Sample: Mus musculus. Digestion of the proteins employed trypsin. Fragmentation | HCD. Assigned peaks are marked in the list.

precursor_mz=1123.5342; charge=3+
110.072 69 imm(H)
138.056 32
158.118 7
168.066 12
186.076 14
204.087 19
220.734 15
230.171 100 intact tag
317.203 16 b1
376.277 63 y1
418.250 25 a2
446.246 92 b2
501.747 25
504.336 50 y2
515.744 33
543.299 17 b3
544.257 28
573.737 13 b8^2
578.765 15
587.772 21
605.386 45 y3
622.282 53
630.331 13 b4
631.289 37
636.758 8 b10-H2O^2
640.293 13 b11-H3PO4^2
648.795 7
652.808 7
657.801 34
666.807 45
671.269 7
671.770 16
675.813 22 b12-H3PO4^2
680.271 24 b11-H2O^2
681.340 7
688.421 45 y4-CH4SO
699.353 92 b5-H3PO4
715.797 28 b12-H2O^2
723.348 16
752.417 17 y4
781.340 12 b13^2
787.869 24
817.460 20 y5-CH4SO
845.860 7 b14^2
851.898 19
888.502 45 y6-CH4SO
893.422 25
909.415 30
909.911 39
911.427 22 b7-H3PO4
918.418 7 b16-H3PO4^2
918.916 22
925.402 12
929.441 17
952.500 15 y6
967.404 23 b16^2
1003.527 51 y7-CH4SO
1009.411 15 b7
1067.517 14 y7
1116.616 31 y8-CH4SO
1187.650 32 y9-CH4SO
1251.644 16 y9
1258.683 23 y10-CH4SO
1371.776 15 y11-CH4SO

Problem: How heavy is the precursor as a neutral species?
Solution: Mass (neutral) 3367.581 Da, computed as (m/z − 1.00728) × 3.

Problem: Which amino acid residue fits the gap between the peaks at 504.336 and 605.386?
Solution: The gap amounts to 101.050; the matching residue is threonine (T) at residue mass 101.048.

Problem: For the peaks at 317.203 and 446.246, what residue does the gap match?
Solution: The spacing of 129.043 matches glutamate (E), whose residue mass is 129.043.

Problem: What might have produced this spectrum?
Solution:
  [TMT6plex]-SEPSS[Phospho]PDHGSSAIEQDLAALDAEM[Oxidation]TQK[TMT6plex]	very high, 98%

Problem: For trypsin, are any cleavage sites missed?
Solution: No.